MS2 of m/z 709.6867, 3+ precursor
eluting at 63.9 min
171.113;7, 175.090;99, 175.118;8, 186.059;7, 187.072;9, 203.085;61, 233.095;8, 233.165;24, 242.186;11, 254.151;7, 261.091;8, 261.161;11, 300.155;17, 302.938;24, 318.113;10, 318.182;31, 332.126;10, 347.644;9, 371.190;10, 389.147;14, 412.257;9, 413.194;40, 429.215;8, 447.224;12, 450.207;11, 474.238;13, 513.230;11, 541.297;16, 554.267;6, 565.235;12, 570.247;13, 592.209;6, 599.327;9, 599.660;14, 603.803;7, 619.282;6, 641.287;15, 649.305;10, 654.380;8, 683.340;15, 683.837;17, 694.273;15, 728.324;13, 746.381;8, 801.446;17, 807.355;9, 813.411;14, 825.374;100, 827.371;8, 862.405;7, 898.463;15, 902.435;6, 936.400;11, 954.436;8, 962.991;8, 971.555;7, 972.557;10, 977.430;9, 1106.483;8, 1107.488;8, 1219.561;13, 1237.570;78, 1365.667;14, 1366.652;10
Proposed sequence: AMEGIFIKPSVEPSAGHDEL
Chance of being right: 99%
Alternatives: none in contention
Elemental formula: C94H147N23O31S | Calculated mass: 2126.0354 Da | Bonds covered: 12 of 19 | Source protein: Stromal cell-derived factor 2-like protein 1 (SDF2L1, Q9HCN8) | Position in protein: 202-221 | Species: Homo sapiens
Marked peaks:
* 513.230 = y(4)
* 570.247 = y(5)
* 641.287 = y(6)
* 728.324 = y(7)
* 825.374 = y(8)
* 413.194 = y(8)++
* 1237.570 = y(12)
* 619.282 = y(12)++
* 1365.667 = y(13)
* 683.340 = y(13)++
* 813.411 = y(15)++
* 898.463 = y(17)++
* 962.991 = y(18)++
* 203.085 = b(2)
* 332.126 = b(3)
* 389.147 = b(4)
* 649.305 = b(6)
* 807.355 = y(8)-H2O
* 936.400 = y(9)-H2O
* 1219.561 = y(12)-H2O
* 175.090 = a(2)
* 171.113 = int(GI)
* 187.072 = int(EG)
* 233.095 = int(ME-CO)
* 233.165 = int(IF-CO)
* 242.186 = int(IK)
* 261.091 = int(ME)
* 261.161 = int(IF)
* 300.155 = int(EGI)
* 318.113 = int(MEG)
* 318.182 = int(GIF)
* 412.257 = int(KPSV)
* 447.224 = int(EGIF)
* 450.207 = int(PSAGH)
* 565.235 = int(PSAGHD)
* 683.837 = y(13)++ isotope

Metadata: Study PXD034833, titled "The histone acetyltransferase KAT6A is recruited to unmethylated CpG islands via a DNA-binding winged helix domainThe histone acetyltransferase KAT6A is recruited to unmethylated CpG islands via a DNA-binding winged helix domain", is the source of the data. organism=Homo sapiens. Sample conditions: strain: HEK293; material: cells; extract: FLAG immunoprecipitation. Cleavage enzyme: trypsin. Spectra were recorded on Q Exactive HF using HCD fragmentation.